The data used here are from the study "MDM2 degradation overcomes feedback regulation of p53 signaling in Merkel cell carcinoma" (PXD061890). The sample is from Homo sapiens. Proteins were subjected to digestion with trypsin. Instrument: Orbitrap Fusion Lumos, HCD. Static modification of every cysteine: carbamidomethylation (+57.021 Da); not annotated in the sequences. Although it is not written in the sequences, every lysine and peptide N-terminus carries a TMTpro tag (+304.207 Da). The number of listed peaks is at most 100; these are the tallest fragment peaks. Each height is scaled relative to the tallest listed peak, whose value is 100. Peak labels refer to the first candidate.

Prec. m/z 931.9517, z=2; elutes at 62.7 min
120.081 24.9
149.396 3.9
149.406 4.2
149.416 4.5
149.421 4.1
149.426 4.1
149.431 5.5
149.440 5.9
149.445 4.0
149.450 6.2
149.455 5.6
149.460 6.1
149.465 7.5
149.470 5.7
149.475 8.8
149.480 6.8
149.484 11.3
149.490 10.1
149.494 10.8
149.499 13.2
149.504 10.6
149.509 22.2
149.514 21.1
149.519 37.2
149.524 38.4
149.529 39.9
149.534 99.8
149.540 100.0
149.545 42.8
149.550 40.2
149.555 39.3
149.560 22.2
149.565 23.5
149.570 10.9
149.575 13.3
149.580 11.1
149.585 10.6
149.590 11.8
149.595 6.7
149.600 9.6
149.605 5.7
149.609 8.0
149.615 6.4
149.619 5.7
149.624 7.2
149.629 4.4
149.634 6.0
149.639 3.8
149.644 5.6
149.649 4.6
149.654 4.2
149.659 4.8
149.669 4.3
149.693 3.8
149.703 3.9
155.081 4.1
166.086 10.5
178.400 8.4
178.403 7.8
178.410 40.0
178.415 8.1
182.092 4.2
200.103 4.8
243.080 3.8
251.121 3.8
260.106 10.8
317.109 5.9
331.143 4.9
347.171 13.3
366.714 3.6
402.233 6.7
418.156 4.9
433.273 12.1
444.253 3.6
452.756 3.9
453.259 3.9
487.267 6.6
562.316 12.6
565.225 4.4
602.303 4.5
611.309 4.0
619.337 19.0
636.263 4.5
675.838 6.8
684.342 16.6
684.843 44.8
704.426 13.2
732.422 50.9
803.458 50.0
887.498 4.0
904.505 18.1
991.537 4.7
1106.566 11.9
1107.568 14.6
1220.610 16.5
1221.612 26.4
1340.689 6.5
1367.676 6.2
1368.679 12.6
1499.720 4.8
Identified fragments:
120.081 → F immonium
166.086 → y1
347.171 → y3-H2O
433.273 → b1
562.316 → b2
619.337 → b3
704.426 → a4
732.422 → b4
803.458 → b5
904.505 → b6
991.537 → b7
1106.566 → b8
1107.568 → b8 13C
1220.610 → b9
1367.676 → b10
Leading candidate: QEGIATSDNFMQAF 0.99
Calculated mass: 1861.8841 Da | Precursor error: +2.5 ppm | Intensity explained: 20% | Organism: Homo sapiens | Stretches of unproven order: M11-A13